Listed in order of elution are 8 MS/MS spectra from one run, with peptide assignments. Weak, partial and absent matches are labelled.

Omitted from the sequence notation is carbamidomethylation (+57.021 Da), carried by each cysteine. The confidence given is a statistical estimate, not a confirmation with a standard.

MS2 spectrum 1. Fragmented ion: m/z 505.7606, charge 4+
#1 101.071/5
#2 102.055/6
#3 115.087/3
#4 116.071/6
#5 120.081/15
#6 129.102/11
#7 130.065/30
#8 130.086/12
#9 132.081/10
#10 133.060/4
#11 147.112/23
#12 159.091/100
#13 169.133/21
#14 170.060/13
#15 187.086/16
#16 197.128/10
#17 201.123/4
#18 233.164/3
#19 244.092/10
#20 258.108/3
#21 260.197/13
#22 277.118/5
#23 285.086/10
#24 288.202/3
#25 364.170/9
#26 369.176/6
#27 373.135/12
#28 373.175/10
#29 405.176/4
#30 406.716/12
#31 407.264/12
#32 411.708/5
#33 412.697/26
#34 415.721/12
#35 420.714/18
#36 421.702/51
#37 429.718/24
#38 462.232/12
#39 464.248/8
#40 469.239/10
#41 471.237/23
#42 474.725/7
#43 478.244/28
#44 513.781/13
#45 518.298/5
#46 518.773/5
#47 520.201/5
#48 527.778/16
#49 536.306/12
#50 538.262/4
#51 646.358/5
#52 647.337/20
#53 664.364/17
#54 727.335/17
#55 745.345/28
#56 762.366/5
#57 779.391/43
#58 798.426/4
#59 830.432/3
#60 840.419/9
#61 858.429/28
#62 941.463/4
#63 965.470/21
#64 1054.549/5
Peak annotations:
y1 +K	147.11
y2 +L	260.20
y3 +F	407.26
y4 +E	536.31
y5 +Q	664.36
y6 +D	779.39
y7 +W	965.47
b6	745.35
b6^2	373.18
b7 +I	858.43
b7^2	429.72
b8^2 +P	478.24
b9 +V	1054.55
b9^2	527.78
b13^3	538.26
y1-H2O	129.10
y1-NH3	130.09
y4-H2O	518.30
y5-H2O	646.36
y5-NH3	647.34
y6-NH3	762.37
y7-NH3^2	474.73
b6-H2O	727.34
b6-H2O^2	364.17
b7-H2O	840.42
b7-H2O^2	420.71
b8-H2O^2	469.24
b9-H2O^2	518.77
a1	102.06
a7	830.43
PV-CO internal	169.13
PV internal	197.13
DQ internal	244.09
QE internal	258.11
EF internal	277.12
DQE internal	373.14
QEF internal	405.18
DQEF internal	520.20
imm Q	101.07
imm F	120.08
imm W	159.09
Best candidate: EKRTDDIPVWDQEFLK via the M+1 peak
Posterior probability: 0.99
Observed mass: 2019.013 Da (M+1 peak)

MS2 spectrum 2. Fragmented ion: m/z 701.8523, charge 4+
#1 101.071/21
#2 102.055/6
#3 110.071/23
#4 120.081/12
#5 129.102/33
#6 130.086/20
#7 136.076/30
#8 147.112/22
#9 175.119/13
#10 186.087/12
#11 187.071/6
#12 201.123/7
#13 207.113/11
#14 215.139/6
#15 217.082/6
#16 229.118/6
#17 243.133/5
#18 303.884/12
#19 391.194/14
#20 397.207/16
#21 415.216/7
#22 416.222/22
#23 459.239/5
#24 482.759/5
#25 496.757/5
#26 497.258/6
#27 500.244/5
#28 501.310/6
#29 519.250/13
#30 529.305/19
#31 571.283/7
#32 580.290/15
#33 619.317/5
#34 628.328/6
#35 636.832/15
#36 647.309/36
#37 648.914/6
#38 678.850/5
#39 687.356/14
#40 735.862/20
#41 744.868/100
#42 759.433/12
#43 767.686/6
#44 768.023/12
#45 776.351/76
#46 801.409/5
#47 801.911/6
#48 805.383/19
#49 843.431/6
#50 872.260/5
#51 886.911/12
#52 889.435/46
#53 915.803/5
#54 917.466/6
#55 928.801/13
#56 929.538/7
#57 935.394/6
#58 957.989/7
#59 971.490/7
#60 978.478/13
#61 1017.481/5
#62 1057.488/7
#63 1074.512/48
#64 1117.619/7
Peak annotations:
y1 +R	175.12
y3 +SE	391.19
y4 +Q	519.25
y5 +Q	647.31
y6 +E	776.35
y7 +I	889.44
y8 +Q	1017.48
y9 +G	1074.51
b7	843.43
b8 +Q	971.49
b10^2 +ST	580.29
b11^2 +L	636.83
b12^2 +T	687.36
b13^2 +D	744.87
b14^2 +I	801.41
b17^2 +QGQ	957.99
y8-H2O^2	500.24
y9-NH3	1057.49
b10-H2O^2	571.28
b12-NH3^2	678.85
b13-H2O^2	735.86
QG internal	186.09
DI-CO internal	201.12
IT internal	215.14
TD internal	217.08
DI internal	229.12
EI internal	243.13
imm Q	101.07
imm E	102.06
imm H	110.07
imm F	120.08
b14^2 iso1	801.91
Best candidate: KEITSHFQSTLTDIQGQIEQQSER via the M+1 peak
Posterior probability: 0.99
Observed mass: 2803.380 Da (M+1 peak)

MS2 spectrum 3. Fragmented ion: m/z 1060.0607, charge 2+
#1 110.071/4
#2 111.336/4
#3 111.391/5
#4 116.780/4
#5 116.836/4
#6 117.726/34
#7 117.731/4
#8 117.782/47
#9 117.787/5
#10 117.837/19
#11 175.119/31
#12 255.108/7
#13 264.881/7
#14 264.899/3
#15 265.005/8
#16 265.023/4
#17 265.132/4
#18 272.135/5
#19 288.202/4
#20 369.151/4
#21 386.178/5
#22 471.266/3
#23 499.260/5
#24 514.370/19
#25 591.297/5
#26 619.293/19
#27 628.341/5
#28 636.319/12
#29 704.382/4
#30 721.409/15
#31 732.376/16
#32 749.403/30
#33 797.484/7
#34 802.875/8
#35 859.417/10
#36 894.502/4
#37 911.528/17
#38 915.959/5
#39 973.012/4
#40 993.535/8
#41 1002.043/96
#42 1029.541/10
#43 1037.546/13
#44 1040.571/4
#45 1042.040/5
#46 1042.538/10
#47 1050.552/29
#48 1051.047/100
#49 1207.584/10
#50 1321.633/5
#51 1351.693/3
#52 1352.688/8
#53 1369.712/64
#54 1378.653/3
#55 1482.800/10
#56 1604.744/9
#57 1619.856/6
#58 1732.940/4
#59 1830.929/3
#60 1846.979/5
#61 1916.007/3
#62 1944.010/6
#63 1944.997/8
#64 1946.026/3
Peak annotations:
y1 +R	175.12
y2 +L	288.20
y4 +LI	514.37
y7 +GPE	797.48
y8 +N	911.53
y9 +E	1040.57
y12 +PTM	1369.71
y13 +I	1482.80
y14 +H	1619.86
y15 +L	1732.94
y16 +N	1846.98
y17^2 +R	1002.04
b2 +DR	272.14
b3 +N	386.18
b4 +L	499.26
b5 +H	636.32
b6 +I	749.40
b10	1207.58
b11 +N	1321.63
b12 +G	1378.65
b14 +PE	1604.74
b14^2	802.88
b15^2 +L	859.42
b16^2 +I	915.96
b17 +L	1944.01
y8-NH3	894.50
y12-H2O	1351.69
y12-NH3	1352.69
y17-NH3^2	993.54
b2-NH3	255.11
b3-NH3	369.15
b5-NH3	619.29
b6-NH3	732.38
a4	471.27
a6	721.41
a17	1916.01
prec-H2O^2	1050.55
prec-NH3^2	1051.05
imm H	110.07
Best candidate: DRNLHIPTMENGPELILR via the M+1 peak
Posterior probability: 0.99
Observed mass: 2118.107 Da (M+1 peak)

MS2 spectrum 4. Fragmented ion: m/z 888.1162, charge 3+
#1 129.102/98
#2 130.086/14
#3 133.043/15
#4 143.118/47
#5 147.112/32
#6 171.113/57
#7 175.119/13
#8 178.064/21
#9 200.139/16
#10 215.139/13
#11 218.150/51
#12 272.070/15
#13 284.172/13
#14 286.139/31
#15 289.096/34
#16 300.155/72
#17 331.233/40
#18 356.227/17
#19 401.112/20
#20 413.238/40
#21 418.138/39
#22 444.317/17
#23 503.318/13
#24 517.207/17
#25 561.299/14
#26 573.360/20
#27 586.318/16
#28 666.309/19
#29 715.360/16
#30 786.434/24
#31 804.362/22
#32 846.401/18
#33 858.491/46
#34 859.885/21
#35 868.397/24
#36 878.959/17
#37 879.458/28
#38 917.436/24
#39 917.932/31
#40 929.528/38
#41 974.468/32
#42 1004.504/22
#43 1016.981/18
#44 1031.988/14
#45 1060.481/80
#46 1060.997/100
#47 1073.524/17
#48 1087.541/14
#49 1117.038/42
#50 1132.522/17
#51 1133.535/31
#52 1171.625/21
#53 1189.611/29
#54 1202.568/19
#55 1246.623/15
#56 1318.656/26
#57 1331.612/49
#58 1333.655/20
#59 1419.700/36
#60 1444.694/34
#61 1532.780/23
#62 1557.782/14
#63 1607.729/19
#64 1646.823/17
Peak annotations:
y1 +K	147.11
y5	503.32
y8 +PAN[+0.9840]	786.43
y12	1171.63
y12^2	586.32
y1-H2O	129.10
y1-NH3	130.09
imm C(cam)	133.04
Best candidate: SKEEAFDAICQLVAGKEPAN[+0.9840]VGVTK
Posterior probability: 0.55
Observed mass: 2661.327 Da

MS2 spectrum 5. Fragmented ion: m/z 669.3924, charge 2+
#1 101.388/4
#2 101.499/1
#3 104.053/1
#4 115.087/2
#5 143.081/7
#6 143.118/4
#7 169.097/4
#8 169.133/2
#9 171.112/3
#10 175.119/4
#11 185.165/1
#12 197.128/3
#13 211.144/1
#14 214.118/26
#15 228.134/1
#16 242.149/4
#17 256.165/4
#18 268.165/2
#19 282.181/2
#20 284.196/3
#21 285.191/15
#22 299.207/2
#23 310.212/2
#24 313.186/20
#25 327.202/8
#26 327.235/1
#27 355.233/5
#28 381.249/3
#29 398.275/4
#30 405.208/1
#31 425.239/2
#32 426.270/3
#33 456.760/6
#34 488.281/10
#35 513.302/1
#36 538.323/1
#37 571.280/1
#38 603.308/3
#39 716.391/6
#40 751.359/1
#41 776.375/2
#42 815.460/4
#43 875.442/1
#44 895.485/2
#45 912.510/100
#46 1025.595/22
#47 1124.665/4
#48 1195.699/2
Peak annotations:
y1 +R	175.12
y4 +LAQ[+0.9840]	488.28
y5 +D	603.31
y6 +L	716.39
y7 +V	815.46
y8 +P	912.51
y8^2	456.76
y9 +L	1025.60
y9^2	513.30
y10 +V	1124.67
y11 +A	1195.70
b2 +AA	143.08
b3 +A	214.12
b4 +V	313.19
b5 +L	426.27
y8-NH3	895.49
a2	115.09
a4	285.19
a5	398.28
AV-CO internal	143.12
PV-CO internal	169.13
AV internal	171.11
PV internal	197.13
LP internal	211.14
AAV internal	242.15
AVL internal	284.20
VLP internal	310.21
AAVL internal	355.23
AVLP internal	381.25
PVLD internal	425.24
PVLDL internal	538.32
Best candidate: AAAVLPVLDLAQ[+0.9840]R
Posterior probability: 0.95
Observed mass: 1336.770 Da

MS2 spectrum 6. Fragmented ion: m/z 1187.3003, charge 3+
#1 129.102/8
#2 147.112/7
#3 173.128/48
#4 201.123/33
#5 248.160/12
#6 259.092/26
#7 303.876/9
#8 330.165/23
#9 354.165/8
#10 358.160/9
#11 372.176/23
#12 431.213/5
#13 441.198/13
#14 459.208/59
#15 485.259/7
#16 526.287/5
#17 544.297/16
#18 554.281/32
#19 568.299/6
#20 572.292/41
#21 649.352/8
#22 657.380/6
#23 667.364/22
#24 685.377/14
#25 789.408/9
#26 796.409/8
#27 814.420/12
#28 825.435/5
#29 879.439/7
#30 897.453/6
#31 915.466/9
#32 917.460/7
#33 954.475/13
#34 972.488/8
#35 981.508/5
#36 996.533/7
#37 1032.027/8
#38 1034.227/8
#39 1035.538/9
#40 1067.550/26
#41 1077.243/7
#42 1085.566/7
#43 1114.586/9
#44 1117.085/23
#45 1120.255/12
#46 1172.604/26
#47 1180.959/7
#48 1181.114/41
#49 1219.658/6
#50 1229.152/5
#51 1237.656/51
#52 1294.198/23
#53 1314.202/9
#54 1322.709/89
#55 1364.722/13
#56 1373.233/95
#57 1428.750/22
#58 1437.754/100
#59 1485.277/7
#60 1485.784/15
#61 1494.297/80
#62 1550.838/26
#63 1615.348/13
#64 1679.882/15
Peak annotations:
y1 +K	147.11
y2 +T	248.16
y6	649.35
y8 +TE	879.44
y9 +R	1035.54
y11 +AI	1219.66
y16^2	917.46
y17^2 +K	981.51
y18^2 +T	1032.03
y19^2 +A	1067.55
y20^2 +V	1117.09
y21^2 +Q	1181.11
y22^2 +I	1237.66
y23^2 +L	1294.20
y24^2 +G	1322.71
y25^2 +T	1373.23
y26^2 +E	1437.75
y27^2 +L	1494.30
y28^2 +L	1550.84
y29^2 +E	1615.35
y29^3	1077.24
y30^2 +E	1679.88
y30^3	1120.26
b2 +TV	201.12
b3 +E	330.17
b4 +E	459.21
b5 +L	572.29
b6 +L	685.38
b7 +E	814.42
b8 +T	915.47
b9 +G	972.49
b10 +L	1085.57
y1-H2O	129.10
y21-NH3^2	1172.60
y22-NH3^2	1229.15
y24-NH3^2	1314.20
y25-NH3^2	1364.72
y26-H2O^2	1428.75
y27-NH3^2	1485.78
b4-H2O	441.20
b5-H2O	554.28
b7-H2O	796.41
b8-H2O	897.45
b9-H2O	954.48
a2	173.13
a4	431.21
a5	544.30
a6	657.38
prec-H2O^3	1180.96
EE internal	259.09
EEL-H2O internal	354.17
VEE internal	358.16
EEL internal	372.18
EELL internal	485.26
Best candidate: TVEELLETGLIQVATKEEELNAIRTENSSLTK via the M+1 peak
Posterior probability: 0.99
Observed mass: 3558.879 Da (M+1 peak)

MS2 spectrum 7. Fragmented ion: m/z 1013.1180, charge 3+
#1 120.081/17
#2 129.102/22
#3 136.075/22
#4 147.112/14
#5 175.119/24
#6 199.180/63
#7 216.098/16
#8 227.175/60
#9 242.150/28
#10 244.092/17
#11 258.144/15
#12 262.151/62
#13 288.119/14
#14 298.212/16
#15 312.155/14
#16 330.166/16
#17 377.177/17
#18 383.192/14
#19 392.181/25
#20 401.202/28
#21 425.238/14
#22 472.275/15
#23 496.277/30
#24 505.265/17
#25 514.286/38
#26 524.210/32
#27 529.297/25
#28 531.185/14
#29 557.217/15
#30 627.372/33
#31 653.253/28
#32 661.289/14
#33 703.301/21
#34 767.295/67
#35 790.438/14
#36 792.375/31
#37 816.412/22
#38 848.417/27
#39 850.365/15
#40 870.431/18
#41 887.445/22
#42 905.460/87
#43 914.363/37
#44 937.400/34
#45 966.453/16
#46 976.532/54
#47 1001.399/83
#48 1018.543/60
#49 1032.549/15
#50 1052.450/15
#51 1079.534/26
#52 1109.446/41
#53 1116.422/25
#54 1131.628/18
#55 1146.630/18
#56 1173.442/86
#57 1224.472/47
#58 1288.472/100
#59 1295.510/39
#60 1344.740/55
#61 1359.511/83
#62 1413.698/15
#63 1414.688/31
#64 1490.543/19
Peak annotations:
y1 +R	175.12
y2 +S	262.15
y3 +N[+0.9840]	377.18
y4 +M[+15.9949]	524.21
y5 +E	653.25
y6 +N	767.30
y7 +F	914.36
y8 +S	1001.40
y9 +D	1116.42
y10 +G	1173.44
y11 +D	1288.47
y12 +A	1359.51
y13 +M	1490.54
b2 +LL	227.18
b3 +A	298.21
b5 +SE	514.29
b6 +I	627.37
b7 +Y	790.44
b8 +D	905.46
b9 +I	1018.54
b10 +L	1131.63
y6-CH4SO	703.30
y7-CH4SO	850.37
y8-CH4SO	937.40
y10-CH4SO	1109.45
y11-CH4SO	1224.47
y12-CH4SO	1295.51
b5-H2O	496.28
b8-H2O	887.45
a2	199.18
QS internal	216.10
LQ internal	242.15
NE internal	244.09
ASE internal	288.12
SEI-H2O internal	312.16
SEI internal	330.17
IYD internal	392.18
LASE internal	401.20
IYDI internal	505.27
imm F	120.08
imm Y	136.08
Best candidate: LLASEIYDILQSSNMADGDSFNEM[+15.9949]N[+0.9840]SR
Posterior probability: 0.99
Observed mass: 3036.332 Da

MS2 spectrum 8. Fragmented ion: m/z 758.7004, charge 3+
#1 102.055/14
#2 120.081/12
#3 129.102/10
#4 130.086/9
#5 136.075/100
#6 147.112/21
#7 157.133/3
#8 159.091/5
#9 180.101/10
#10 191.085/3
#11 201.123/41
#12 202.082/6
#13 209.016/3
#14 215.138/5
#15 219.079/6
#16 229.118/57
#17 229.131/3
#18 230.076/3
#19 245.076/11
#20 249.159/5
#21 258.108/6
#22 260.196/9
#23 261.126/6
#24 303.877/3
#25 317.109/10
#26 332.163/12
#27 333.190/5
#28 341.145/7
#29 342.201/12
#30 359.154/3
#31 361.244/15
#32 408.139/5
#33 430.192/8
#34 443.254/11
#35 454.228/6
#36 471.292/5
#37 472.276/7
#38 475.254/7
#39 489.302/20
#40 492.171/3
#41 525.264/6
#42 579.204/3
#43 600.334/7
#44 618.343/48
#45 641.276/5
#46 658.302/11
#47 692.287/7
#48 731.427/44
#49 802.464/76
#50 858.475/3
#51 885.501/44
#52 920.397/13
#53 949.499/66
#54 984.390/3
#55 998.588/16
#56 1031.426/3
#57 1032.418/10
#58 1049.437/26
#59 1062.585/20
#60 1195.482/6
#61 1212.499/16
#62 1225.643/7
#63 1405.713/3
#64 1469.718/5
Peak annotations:
y1 +K	147.11
y2 +I	260.20
y3 +T	361.24
y4 +Q	489.30
y5 +E	618.34
y6 +I	731.43
y7 +A	802.46
y8 +M[+15.9949]	949.50
y8^2	475.25
y9 +I	1062.59
y10 +Y	1225.64
y12 +DE	1469.72
b2 +VQ[+0.9840]	229.12
b3 +L	342.20
b6 +SND	658.30
b8 +FD	920.40
b9 +E	1049.44
b10 +Y	1212.50
y1-H2O	129.10
y1-NH3	130.09
y4-H2O	471.29
y4-NH3	472.28
y5-H2O	600.33
y8-CH4SO	885.50
y8-CH4SO^2	443.25
y9-CH4SO	998.59
y12-CH4SO	1405.71
b5-H2O	525.26
b6-NH3	641.28
b9-H2O	1031.43
b9-NH3	1032.42
b10-NH3	1195.48
a2	201.12
M[+15.9949]A-CO internal	191.09
SN internal	202.08
TI internal	215.14
M[+15.9949]A internal	219.08
ND internal	230.08
DE internal	245.08
EQ internal	258.11
IM[+15.9949] internal	261.13
SND internal	317.11
IM[+15.9949]A internal	332.16
EQT-H2O internal	341.15
EQT internal	359.15
DEY internal	408.14
LSND internal	430.19
NDFD internal	492.17
imm E	102.06
imm F	120.08
imm Y	136.08
Best candidate: VQ[+0.9840]LSNDFDEYIM[+15.9949]AIEQTIK
Posterior probability: 0.98
Observed mass: 2273.079 Da

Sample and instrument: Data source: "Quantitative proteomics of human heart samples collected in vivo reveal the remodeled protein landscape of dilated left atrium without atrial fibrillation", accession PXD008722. The sample is from Homo sapiens. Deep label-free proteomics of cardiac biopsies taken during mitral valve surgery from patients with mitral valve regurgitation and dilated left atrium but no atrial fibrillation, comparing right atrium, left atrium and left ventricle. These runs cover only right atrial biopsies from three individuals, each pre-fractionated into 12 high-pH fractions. Conditions of this sample: material: right atrium biopsy; clinical group: mitral valve regurgitation; fraction: 11. Proteolytic enzyme: trypsin. Acquisition details: instrument Q Exactive, fragmentation HCD.